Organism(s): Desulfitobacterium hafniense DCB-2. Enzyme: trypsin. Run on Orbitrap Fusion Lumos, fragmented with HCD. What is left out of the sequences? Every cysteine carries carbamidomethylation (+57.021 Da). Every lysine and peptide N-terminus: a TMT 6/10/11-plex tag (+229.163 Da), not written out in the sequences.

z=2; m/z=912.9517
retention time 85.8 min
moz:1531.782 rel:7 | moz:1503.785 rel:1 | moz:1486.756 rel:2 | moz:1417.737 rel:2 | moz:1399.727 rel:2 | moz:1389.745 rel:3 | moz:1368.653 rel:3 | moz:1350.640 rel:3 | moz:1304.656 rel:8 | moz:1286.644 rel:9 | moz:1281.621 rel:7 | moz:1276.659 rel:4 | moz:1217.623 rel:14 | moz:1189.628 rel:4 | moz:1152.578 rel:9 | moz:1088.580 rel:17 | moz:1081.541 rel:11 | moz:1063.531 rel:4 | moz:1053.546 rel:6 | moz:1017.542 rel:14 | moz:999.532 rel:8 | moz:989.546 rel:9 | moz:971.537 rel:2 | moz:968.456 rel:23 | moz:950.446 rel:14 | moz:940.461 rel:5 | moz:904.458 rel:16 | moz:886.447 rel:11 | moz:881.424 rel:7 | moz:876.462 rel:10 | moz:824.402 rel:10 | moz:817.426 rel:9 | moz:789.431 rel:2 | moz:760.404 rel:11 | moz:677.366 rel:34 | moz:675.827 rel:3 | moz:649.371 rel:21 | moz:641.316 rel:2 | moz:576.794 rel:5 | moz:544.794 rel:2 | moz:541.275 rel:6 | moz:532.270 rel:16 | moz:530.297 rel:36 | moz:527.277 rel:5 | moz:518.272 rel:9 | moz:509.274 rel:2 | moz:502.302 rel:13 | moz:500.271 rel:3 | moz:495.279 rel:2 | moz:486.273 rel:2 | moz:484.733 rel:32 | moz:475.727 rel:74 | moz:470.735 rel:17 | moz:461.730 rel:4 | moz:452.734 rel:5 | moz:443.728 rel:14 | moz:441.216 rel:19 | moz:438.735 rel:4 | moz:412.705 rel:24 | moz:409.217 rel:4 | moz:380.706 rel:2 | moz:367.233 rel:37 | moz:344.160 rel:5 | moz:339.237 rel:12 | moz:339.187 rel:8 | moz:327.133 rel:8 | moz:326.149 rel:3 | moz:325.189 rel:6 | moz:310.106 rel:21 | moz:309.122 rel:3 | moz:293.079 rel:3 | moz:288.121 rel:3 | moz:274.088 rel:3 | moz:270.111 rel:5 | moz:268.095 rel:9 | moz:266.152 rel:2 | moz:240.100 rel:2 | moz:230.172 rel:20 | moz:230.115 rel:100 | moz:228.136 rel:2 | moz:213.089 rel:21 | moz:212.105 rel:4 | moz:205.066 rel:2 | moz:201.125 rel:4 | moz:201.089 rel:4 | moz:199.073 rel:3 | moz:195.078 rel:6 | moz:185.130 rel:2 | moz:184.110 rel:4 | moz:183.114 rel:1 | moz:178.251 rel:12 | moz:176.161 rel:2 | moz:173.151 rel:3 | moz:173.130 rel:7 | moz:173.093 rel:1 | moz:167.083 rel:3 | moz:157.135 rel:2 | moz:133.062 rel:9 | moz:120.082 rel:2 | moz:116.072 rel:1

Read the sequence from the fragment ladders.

The uncharged mass of the precursor at m/z 912.9517 (2+) is 1823.889 Da.

y ions in order from the C-terminus, measured from water plus a proton (19.018):
y1 133.062: +114.044 = N
y2 230.115: +97.053 = P
y3 344.160: +114.045 = N
Taking the last y ion from MH+ leaves 1480.74 = residues left unassigned

With a proton (1.007) as the starting point, the b ladder from the N-terminus reads:
b1 367.233: +366.226 = H with the terminal +229.16
b2 530.297: +163.064 = Y
b3 677.366: +147.069 = F
b4 824.402: +147.036 = M(+15.99)
b5 881.424: +57.022 = G
b6 968.456: +87.032 = S
b7 1081.541: +113.085 = L/I
b8 1152.578: +71.037 = A
b9 1281.621: +129.043 = E
b10 1368.653: +87.032 = S

Given the precursor mass, the b ion at 1368.653 and the y ion at 344.160 break bonds that are 113.09 apart: L/I

Peptide matched to the spectrum: HYFM(+15.99)GSLAESLNPN, computed mass 1823.872 Da. These steps cannot tell L from I.

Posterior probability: 99%
Annotation: 120.082 -> immonium F, 133.062 -> y1, 157.135 -> internal-LA-CO, 173.093 -> internal-AE-CO, 173.130 -> internal-SL-CO, 183.114 -> internal-SL-H2O, 185.130 -> internal-LA, 201.089 -> internal-AE, 201.125 -> internal-SL, 205.066 -> internal-M(+15.99)G, 212.105 -> y2-H2O, 213.089 -> y2-NH3, 228.136 -> internal-LN, 230.115 -> y2, 230.172 -> cleaved tag, 270.111 -> internal-AES-H2O, 288.121 -> internal-AES, 325.189 -> internal-LNP, 326.149 -> y3-H2O, 327.133 -> y3-NH3, 339.237 -> a1, 344.160 -> y3, 367.233 -> b1, 502.302 -> a2, 530.297 -> b2, 532.270 -> b7-H2O++, 541.275 -> b7++, 576.794 -> b8++, 641.316 -> b9++, 649.371 -> a3, 675.827 -> b10-H2O++, 677.366 -> b3, 760.404 -> b4-CH4SO, 817.426 -> b5-CH4SO, 824.402 -> b4, 881.424 -> b5, 904.458 -> b6-CH4SO, 940.461 -> a6, 950.446 -> b6-H2O, 968.456 -> b6, 1017.542 -> b7-CH4SO, 1053.546 -> a7, 1063.531 -> b7-H2O, 1081.541 -> b7, 1088.580 -> b8-CH4SO, 1152.578 -> b8, 1217.623 -> b9-CH4SO, 1281.621 -> b9, 1304.656 -> b10-CH4SO, 1350.640 -> b10-H2O, 1368.653 -> b10, 1417.737 -> b11-CH4SO, 1531.782 -> b12-CH4SO